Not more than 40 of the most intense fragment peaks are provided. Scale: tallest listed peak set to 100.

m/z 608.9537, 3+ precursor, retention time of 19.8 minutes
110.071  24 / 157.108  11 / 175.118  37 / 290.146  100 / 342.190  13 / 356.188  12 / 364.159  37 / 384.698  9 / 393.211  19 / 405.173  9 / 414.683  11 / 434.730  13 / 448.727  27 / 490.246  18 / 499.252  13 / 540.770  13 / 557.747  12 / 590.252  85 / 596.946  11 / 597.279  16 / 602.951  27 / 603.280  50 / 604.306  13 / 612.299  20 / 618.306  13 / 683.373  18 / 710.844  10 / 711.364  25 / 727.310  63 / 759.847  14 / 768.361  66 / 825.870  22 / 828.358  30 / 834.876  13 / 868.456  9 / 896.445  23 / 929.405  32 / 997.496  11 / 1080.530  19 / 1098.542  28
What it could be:
#1 RHGFGGVGQTTHGQDDR, confident, 99%
Modified residues: none
Elemental formula: C74H113N29O26
Calculated mass: 1823.8412 Da
Error: -1.0 ppm
Cleavages seen: 11 of 16
Protein: Large ribosomal subunit protein uL3 (rplC, A0A0S3UJT6)
Protein positions: 122-138
Order not shown by the fragments: H2-G6, G13-Q14
Interpreted peaks: 110.071 H immonium, 157.108 y1-H2O, 175.118 y1, 290.146 y2, 356.188 b7 2+, 364.159 y6 2+, 384.698 b8 2+, 405.173 y3, 414.683 y7 2+, 448.727 b9 2+, 490.246 b10-H2O 2+, 499.252 b10 2+, 540.770 b11-H2O 2+, 557.747 y10 2+, 590.252 y5, 602.951 prec-H2O 3+, 603.280 prec-NH3 3+, 612.299 b6, 618.306 b12 2+, 683.373 a7, 710.844 b14 2+, 711.364 b7, 727.310 y6, 759.847 b15-NH3 2+, 768.361 b15 2+, 825.870 b16 2+, 828.358 y7, 834.876 y16 2+, 868.456 a9, 896.445 b9, 929.405 y8, 997.496 b10, 1080.530 b11-H2O, 1098.542 b11

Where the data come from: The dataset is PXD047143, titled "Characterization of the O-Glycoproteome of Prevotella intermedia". Source organism: Prevotella intermedia ATCC 25611 = DSM 20706. Experimental condition: strain: ATCC 25611. The digesting enzyme was trypsin. Run on Orbitrap Fusion Lumos.